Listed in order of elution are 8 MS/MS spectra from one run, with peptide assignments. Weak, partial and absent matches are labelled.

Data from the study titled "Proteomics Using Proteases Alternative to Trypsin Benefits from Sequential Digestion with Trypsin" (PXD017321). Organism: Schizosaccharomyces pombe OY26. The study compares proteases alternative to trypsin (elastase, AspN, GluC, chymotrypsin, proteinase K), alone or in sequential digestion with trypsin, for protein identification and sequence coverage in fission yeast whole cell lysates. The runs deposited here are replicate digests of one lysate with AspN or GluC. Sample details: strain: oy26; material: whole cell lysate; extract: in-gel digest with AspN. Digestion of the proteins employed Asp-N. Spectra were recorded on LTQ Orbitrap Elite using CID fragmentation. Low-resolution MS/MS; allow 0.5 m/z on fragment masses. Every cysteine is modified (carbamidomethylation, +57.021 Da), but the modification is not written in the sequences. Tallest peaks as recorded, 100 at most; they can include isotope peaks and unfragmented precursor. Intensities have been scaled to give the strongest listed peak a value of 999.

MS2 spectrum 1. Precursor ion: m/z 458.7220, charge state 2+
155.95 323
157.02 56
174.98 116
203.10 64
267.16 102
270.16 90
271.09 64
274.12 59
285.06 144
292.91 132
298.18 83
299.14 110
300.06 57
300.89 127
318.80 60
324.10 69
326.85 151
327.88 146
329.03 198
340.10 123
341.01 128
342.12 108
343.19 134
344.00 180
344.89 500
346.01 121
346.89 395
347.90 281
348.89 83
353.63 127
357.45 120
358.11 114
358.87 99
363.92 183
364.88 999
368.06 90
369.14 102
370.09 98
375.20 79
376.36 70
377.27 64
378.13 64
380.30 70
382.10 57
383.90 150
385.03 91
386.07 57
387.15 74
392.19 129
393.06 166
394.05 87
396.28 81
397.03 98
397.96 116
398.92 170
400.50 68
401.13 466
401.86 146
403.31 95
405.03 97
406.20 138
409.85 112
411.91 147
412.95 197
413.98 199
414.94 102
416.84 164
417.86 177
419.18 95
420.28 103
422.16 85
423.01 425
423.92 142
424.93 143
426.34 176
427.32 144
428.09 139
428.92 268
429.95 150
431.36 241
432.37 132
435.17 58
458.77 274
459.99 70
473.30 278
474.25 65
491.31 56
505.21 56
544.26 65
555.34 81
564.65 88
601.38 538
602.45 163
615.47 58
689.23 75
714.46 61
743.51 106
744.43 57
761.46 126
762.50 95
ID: DSIKSTEH, 0.99
Theoretical neutral mass: 915.4298 Da | Precursor mass error: -0.4 ppm
Peak annotations: y1 at 155.95; y2 at 285.06; y4 at 473.30; y5 at 601.38; y6 at 714.46; y7++ at 401.13; b2 at 203.10; b7 at 761.46; b3-H2O at 298.18; b4-H2O at 426.34; b6-NH3 at 615.47; b7-H2O at 743.51; y4 isotope at 474.25; y5 isotope at 602.45

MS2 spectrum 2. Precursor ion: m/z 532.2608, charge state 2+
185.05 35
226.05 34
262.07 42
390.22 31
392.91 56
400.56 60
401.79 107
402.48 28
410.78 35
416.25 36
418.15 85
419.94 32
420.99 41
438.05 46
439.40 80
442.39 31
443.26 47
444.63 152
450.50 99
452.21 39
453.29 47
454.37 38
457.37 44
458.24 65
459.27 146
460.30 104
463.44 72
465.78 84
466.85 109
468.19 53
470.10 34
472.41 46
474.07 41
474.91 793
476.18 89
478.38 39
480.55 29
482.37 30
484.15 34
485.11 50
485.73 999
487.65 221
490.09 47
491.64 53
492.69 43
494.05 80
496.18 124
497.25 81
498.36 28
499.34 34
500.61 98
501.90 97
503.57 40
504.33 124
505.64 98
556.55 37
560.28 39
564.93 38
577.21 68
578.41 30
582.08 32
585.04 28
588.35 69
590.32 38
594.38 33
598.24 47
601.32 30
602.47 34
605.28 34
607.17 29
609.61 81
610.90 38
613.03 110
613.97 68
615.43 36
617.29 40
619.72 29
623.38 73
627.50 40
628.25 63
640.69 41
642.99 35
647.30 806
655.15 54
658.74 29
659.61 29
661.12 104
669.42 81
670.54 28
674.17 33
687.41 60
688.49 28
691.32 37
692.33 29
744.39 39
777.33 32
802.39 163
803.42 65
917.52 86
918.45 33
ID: DGFRTPKDQ, 0.98
Theoretical neutral mass: 1062.5094 Da | Precursor mass error: -2.2 ppm
Peak annotations: y2 at 262.07; y3 at 390.22; y5 at 588.35; y6 at 744.39; y8++ at 474.91; b4 at 476.18; b5 at 577.21; b7 at 802.39; b7++ at 401.79; b8 at 917.52; b4-H2O at 458.24; b5-NH3 at 560.28; b4-NH3 or b8++ at 459.27; b7 isotope at 803.42; b8 isotope at 918.45

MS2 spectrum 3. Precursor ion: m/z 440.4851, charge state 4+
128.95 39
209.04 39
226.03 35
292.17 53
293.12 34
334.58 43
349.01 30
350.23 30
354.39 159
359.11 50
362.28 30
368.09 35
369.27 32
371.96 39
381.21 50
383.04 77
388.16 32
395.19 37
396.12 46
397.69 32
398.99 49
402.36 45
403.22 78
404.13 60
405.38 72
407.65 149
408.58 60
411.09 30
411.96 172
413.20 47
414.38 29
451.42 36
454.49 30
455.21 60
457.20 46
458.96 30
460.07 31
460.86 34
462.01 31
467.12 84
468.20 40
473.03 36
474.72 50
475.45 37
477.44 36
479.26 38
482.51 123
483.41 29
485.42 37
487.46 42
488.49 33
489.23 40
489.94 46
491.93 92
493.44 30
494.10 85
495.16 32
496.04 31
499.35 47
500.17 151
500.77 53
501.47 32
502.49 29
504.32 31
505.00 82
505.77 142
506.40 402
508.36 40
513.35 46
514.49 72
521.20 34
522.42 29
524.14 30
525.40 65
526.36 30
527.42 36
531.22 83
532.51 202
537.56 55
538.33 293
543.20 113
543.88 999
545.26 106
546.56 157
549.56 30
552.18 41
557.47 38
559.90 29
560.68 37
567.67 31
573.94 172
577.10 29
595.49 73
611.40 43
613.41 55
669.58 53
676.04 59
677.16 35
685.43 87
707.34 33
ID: DKAGLKFEAERYGKF, 0.90
Theoretical neutral mass: 1757.9101 Da | Precursor mass error: +0.7 ppm
Peak annotations: y9++ at 573.94; y12+++ at 482.51; y13+++ at 506.40; b6 at 613.41; b10++ at 545.26; y11-H2O++ at 685.43; b5-H2O at 467.12; y8++ or y13-H2O+++ at 500.17

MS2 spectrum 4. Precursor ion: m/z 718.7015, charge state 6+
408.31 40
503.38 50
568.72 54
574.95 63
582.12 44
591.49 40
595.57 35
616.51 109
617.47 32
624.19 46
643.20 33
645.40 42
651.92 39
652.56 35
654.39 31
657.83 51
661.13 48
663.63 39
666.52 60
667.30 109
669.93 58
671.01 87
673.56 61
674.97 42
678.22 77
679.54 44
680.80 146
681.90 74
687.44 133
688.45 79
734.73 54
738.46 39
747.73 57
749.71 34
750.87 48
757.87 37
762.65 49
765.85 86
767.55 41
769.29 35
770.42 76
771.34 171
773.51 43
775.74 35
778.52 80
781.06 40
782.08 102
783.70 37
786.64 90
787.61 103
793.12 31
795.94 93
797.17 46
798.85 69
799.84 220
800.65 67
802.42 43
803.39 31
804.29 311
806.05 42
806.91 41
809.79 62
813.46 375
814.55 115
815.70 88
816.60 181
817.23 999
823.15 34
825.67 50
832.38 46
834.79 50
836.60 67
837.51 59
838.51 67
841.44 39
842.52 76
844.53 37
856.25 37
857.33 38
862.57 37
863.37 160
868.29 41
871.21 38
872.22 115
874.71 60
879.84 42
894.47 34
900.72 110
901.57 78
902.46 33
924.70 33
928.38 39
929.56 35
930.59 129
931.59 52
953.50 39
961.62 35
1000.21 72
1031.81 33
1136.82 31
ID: DLSSGHLLHHTLGTHDFEYQM(ox)EIAKKLTCAAVAIKRAE, 0.90
Theoretical neutral mass: 4306.1627 Da | Precursor mass error: +0.6 ppm
Peak annotations: y4 at 503.38; y5 at 616.51; y6 at 687.44; y7 at 786.64; y16++ at 872.22; b15++ at 804.29; y5 isotope at 617.47

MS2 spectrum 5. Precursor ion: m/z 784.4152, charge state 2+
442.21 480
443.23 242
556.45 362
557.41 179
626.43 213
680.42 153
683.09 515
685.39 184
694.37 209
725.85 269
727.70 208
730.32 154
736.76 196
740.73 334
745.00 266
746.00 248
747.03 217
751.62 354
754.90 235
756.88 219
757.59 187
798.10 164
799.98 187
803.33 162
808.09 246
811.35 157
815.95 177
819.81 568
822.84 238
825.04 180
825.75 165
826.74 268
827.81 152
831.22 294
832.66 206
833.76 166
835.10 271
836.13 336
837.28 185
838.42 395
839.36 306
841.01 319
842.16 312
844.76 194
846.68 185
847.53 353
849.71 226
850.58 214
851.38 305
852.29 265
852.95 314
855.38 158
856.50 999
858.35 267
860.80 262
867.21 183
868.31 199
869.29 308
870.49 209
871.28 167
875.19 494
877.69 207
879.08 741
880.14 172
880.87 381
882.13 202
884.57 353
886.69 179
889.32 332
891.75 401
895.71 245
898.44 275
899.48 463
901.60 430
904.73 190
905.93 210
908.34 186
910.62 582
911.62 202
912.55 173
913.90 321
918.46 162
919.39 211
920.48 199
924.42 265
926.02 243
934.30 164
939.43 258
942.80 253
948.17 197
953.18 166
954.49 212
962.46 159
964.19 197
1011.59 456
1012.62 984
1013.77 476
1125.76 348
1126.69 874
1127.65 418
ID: not identified

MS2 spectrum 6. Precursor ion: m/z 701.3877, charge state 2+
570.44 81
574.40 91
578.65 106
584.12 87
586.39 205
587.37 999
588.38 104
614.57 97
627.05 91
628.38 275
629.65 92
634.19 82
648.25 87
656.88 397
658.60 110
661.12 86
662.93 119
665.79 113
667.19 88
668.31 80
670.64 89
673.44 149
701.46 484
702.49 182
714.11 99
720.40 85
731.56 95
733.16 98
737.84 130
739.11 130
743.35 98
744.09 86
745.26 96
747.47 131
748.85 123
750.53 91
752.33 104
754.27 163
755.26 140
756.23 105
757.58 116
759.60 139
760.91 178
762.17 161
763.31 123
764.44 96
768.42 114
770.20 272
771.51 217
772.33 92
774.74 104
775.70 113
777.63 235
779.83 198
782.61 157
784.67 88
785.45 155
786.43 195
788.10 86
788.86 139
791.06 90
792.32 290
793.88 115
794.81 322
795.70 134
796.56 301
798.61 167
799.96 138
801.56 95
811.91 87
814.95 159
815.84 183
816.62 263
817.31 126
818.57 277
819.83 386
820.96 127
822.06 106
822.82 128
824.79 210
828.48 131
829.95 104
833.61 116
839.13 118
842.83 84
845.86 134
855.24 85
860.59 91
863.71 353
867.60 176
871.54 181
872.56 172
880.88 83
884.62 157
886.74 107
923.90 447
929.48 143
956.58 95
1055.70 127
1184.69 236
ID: DIPFLIEKVEAGA, 0.95
Theoretical neutral mass: 1400.7551 Da | Precursor mass error: +4.1 ppm
Peak annotations: y6 at 574.40; y8 at 816.62; y9 at 929.48; y11++ at 587.37; b5 at 586.39; b7 at 828.48; b8 at 956.58; b9 at 1055.70; b10 at 1184.69; b12++ at 656.88

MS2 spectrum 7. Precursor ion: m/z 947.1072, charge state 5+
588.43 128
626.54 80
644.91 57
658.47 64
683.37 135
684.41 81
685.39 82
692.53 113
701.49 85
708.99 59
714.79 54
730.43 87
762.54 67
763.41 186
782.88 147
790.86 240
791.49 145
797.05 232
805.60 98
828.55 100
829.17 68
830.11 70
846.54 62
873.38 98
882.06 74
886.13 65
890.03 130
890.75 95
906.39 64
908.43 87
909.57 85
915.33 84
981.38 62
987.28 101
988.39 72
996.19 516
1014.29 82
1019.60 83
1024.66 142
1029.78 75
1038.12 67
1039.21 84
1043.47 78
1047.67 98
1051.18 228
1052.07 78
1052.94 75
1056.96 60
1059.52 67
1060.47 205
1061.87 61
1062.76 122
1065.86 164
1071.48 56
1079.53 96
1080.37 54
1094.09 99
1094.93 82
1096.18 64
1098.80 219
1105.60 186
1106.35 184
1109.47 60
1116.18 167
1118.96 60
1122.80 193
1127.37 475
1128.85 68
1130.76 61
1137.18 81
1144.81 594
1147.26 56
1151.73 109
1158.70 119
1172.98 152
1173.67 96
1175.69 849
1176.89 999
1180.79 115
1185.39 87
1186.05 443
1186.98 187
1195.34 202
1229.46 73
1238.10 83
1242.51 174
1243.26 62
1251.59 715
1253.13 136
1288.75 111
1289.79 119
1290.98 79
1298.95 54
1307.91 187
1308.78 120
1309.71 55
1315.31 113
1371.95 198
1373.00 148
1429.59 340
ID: DIDMSKRAGELTTEELERIVTIIQNPSQFKIPSWFLNRQK, 0.99
Theoretical neutral mass: 4730.4854 Da | Precursor mass error: +3.0 ppm
Peak annotations: y5 at 658.47; y6 at 805.60; y9 at 1175.69; y10 at 1288.75; y10++ at 644.91; y11++ at 708.99; y17++ at 1059.52; b18++ at 1038.12; b22++ at 1251.59; b23++ at 1307.91; b24++ at 1371.95

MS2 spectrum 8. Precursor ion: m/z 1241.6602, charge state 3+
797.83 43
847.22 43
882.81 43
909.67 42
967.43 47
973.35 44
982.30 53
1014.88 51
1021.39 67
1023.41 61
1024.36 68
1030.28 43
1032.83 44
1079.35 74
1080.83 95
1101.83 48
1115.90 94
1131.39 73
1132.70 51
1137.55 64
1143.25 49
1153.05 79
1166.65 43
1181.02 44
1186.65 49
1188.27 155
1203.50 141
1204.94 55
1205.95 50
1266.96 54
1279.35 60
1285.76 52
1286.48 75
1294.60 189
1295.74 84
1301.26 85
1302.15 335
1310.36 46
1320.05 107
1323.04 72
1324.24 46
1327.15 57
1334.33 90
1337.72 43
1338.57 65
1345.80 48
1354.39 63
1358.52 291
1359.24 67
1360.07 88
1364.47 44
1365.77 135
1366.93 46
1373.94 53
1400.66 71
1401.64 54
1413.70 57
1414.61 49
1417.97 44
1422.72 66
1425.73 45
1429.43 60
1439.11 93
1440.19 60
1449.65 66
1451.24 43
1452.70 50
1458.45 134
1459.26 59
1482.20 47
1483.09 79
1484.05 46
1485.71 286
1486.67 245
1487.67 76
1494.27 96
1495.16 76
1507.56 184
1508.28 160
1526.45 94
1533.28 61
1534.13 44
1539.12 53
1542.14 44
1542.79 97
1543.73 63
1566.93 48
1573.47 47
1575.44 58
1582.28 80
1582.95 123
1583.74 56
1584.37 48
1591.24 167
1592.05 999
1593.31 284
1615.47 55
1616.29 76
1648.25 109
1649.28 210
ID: DEALLPDLNNAREISRHIVFAVLKQAVSEGMSTV, 0.90
Theoretical neutral mass: 3721.9461 Da | Precursor mass error: +3.4 ppm
Peak annotations: y15 at 1566.93; y27++ at 1485.71; y28++ at 1542.79; y29++ at 1591.24; y30++ at 1648.25; y33+++ at 1203.50; b11 at 1166.65; b21++ at 1188.27; b24++ at 1358.52; b27++ at 1507.56; b23++ or a12 at 1294.60